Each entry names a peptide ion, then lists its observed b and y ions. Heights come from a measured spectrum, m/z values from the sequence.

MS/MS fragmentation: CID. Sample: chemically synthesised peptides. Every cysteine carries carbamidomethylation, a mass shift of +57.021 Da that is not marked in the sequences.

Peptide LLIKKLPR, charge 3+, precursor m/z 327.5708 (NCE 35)
175.119 : 2 y1, 193.132 : 4 y3++, 227.175 : 14 b2, 234.681 : 3 b4++
257.179 : 3 y4++, 272.172 : 17 y2, 298.728 : 3 b5++, 321.227 : 7 y5++
355.270 : 9 b6++, 377.769 : 100 y6++, 385.256 : 7 y3, 434.311 : 53 y7++
513.351 : 6 y4, 596.449 : 3 b5

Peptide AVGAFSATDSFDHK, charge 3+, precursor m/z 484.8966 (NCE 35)
171.113 : 4 b2, 577.759 : 6 y10++, 633.299 : 1 y5, 641.789 : 100 y12++
691.323 : 1 y13++

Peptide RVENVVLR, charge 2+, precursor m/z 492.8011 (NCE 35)
175.119 : 51 y1, 243.674 : 7 y4++, 250.135 : 1 b4++, 256.177 : 10 b2
288.203 : 9 y2, 299.669 : 4 b5++, 300.695 : 2 y5++, 349.203 : 6 b6++
365.216 : 8 y6++, 385.219 : 34 b3, 387.271 : 12 y3, 405.745 : 10 b7++
414.751 : 9 y7++, 486.340 : 43 y4, 499.262 : 14 b4, 598.331 : 41 b5
600.383 : 55 y5, 697.399 : 80 b6, 729.425 : 28 y6, 810.483 : 100 b7
828.494 : 44 y7

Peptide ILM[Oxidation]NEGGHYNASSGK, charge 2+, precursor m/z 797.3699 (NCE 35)
291.166 : 7 y3, 374.211 : 17 b3, 378.198 : 13 y4, 449.235 : 7 y5
488.254 : 7 b4, 516.234 : 13 b9++, 553.747 : 3 y11++, 563.278 : 30 y6
608.774 : 7 b11++, 610.768 : 13 y12++, 617.296 : 20 b5, 652.290 : 40 b12++
674.318 : 7 b6, 684.286 : 70 y13++, 724.317 : 10 b14++, 726.342 : 37 y7
731.339 : 23 b7, 740.828 : 100 y14++, 863.401 : 13 y8, 868.398 : 17 b8
920.422 : 27 y9, 977.444 : 77 y10, 1031.462 : 23 b9, 1106.486 : 13 y11
1145.504 : 27 b10, 1216.542 : 20 b11, 1220.529 : 33 y12, 1303.574 : 20 b12
1367.564 : 10 y13, 1390.606 : 3 b13, 1447.627 : 10 b14

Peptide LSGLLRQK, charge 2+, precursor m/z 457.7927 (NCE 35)
147.113 : 6 y1, 201.123 : 12 b2, 258.145 : 16 b3, 272.682 : 3 y4++
275.171 : 4 y2, 329.224 : 4 y5++, 357.735 : 73 y6++, 371.229 : 12 b4
384.740 : 3 b7++, 401.251 : 100 y7++, 431.272 : 32 y3, 484.313 : 3 b5
544.357 : 41 y4, 640.414 : 10 b6, 657.441 : 7 y5, 714.462 : 38 y6
768.473 : 17 b7, 801.494 : 16 y7

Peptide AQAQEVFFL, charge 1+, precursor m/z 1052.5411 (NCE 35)
399.199 : 2 b4, 528.241 : 7 b5, 627.310 : 31 b6, 654.350 : 3 y5
774.378 : 65 b7, 782.408 : 3 y6, 853.445 : 6 y7, 921.446 : 100 b8

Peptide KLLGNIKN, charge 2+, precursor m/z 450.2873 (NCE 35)
133.061 : 8 y1, 242.186 : 25 b2, 261.156 : 17 y2, 355.270 : 25 b3
374.240 : 8 y3, 384.261 : 21 b7++, 386.240 : 4 y7++, 412.292 : 12 b4
526.335 : 12 b5, 545.304 : 38 y5, 639.419 : 100 b6, 658.388 : 83 y6
767.514 : 50 b7, 771.472 : 75 y7

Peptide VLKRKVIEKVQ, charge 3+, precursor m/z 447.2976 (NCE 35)
147.076 : 7 y1, 213.160 : 4 b2, 246.145 : 3 y2, 313.229 : 15 b5++
341.255 : 6 b3, 362.763 : 15 b6++, 374.240 : 6 y3, 419.305 : 17 b7++
422.269 : 8 y7++, 483.827 : 8 b8++, 497.356 : 2 b4, 500.319 : 7 y8++
503.282 : 11 y4, 547.874 : 13 b9++, 564.367 : 100 y9++, 597.408 : 27 b10++
616.366 : 13 y5, 620.909 : 17 y10++, 625.451 : 9 b5, 715.435 : 4 y6
724.519 : 1 b6

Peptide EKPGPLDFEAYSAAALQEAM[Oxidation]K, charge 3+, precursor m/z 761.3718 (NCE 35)
258.145 : 4 b2, 294.148 : 10 y2, 311.682 : 1 b6++, 365.185 : 17 y3
403.707 : 2 y7++, 412.219 : 5 b4, 439.226 : 4 y8++, 474.745 : 4 y9++
494.228 : 56 y4, 507.251 : 3 b9++, 509.272 : 1 b5, 518.261 : 8 y10++
542.769 : 5 b10++, 599.792 : 4 y11++, 622.286 : 87 y5, 624.301 : 13 b11++
635.311 : 3 y12++, 667.817 : 7 b12++, 699.832 : 9 y13++, 703.335 : 26 b13++
735.371 : 100 y6, 737.383 : 16 b7, 738.854 : 55 b14++, 773.366 : 3 y14++
774.372 : 27 b15++, 806.408 : 93 y7, 830.880 : 58 y15++, 877.445 : 67 y8
884.451 : 6 b8, 894.944 : 68 b17++, 948.482 : 22 y9, 959.465 : 35 b18++
994.984 : 36 b19++, 1013.494 : 39 b9, 1035.514 : 20 y10, 1068.501 : 75 b20++
1077.033 : 8 y20++, 1084.531 : 9 b10, 1198.577 : 2 y11, 1247.594 : 6 b11
1334.626 : 2 b12, 1405.663 : 4 b13, 1476.701 : 2 b14, 1660.822 : 1 b16

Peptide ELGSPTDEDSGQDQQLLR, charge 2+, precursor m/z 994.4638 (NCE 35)
288.203 : 3 y2, 401.287 : 11 y3, 529.346 : 19 y4, 580.289 : 56 y10++
644.810 : 3 y11++, 657.404 : 22 y5, 700.315 : 6 b7, 772.431 : 31 y6
801.374 : 100 y14++, 829.357 : 6 b8, 844.890 : 17 y15++, 873.400 : 22 y16++
900.490 : 8 y7, 929.943 : 8 y17++, 944.384 : 17 b9, 957.511 : 33 y8
1044.543 : 39 y9, 1088.438 : 3 b11, 1159.570 : 36 y10, 1216.496 : 6 b12
1288.613 : 19 y11, 1331.523 : 8 b13, 1403.640 : 19 y12, 1459.582 : 6 b14
1504.687 : 6 y13, 1587.641 : 6 b15, 1601.740 : 19 y14, 1700.725 : 3 b16
1813.809 : 8 b17

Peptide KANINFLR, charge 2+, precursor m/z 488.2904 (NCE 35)
175.119 : 8 y1, 200.139 : 7 b2, 271.158 : 1 b5++, 288.203 : 5 y2
314.182 : 2 b3, 427.266 : 5 b4, 435.271 : 10 y3, 541.309 : 1 b5
549.314 : 43 y4, 662.398 : 21 y5, 688.378 : 4 b6, 776.441 : 70 y6
801.462 : 11 b7, 847.478 : 100 y7

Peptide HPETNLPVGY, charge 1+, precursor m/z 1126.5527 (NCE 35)
364.162 : 1 b3, 435.224 : 79 y4, 465.209 : 2 b4, 548.308 : 9 y5
579.252 : 6 b5, 662.351 : 2 y6, 692.336 : 100 b6, 763.398 : 22 y7
789.389 : 2 b7, 888.457 : 26 b8, 892.441 : 27 y8, 945.479 : 25 b9
989.494 : 90 y9

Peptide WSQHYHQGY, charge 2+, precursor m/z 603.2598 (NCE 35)
182.081 : 5 y1, 239.103 : 3 y2, 274.119 : 4 b2, 367.161 : 15 y3
402.177 : 4 b3, 420.183 : 12 b6++, 466.704 : 7 y7++, 484.212 : 100 b7++
504.220 : 48 y4, 510.220 : 16 y8++, 512.723 : 53 b8++, 539.236 : 16 b4
667.283 : 24 y5, 702.299 : 17 b5, 804.342 : 25 y6, 839.358 : 51 b6
932.401 : 5 y7, 967.417 : 4 b7, 1019.433 : 8 y8